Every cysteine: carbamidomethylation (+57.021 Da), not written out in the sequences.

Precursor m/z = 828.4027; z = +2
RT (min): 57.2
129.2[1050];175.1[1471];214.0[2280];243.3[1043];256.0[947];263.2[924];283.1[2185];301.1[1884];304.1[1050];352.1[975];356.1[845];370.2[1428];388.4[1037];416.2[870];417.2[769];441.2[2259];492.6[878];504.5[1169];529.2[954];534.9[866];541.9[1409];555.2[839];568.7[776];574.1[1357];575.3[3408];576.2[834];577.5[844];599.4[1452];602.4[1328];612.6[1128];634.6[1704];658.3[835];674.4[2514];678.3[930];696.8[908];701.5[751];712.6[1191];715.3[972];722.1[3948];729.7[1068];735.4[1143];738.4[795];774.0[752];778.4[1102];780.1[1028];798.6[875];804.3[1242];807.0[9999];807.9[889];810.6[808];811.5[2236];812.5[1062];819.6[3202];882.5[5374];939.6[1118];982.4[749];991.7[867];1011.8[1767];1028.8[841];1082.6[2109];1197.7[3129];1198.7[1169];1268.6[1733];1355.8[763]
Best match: (+43.01)-GLSSADAEAHVASLER
Certainty: 0.90
PTMs: carbamylation on the N-terminus; Mass error: -0.1 ppm; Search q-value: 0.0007; Order not fixed by the main ion series: A7-E8, A12-L14
Fragment matches:
175.1	y1
304.1	y2
575.3	y5
674.4	y6
811.5	y7
882.5	y8
1082.6	y10
541.9	y10^2
1197.7	y11
599.4	y11^2
1268.6	y12
1355.8	y13
678.3	y13^2
722.1	y14^2
778.4	y15^2
214.0	b2
301.1	b3
388.4	b4
574.1	b6
774.0	b8
982.4	b10
283.1	b3-H2O
370.2	b4-H2O
441.2	b5-H2O
819.6	precursor-H2O^2
576.2	y5 M+1
812.5	y7 M+1
1198.7	y11 M+1

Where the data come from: Species sampled: Methylorubrum extorquens PA1. Conditions of this sample: strain: PA1; material: bacterial cells. Digest: trypsin. Recorded with HCD fragmentation (instrument: Orbitrap Fusion). Expect fragment mass errors of up to 0.5 m/z.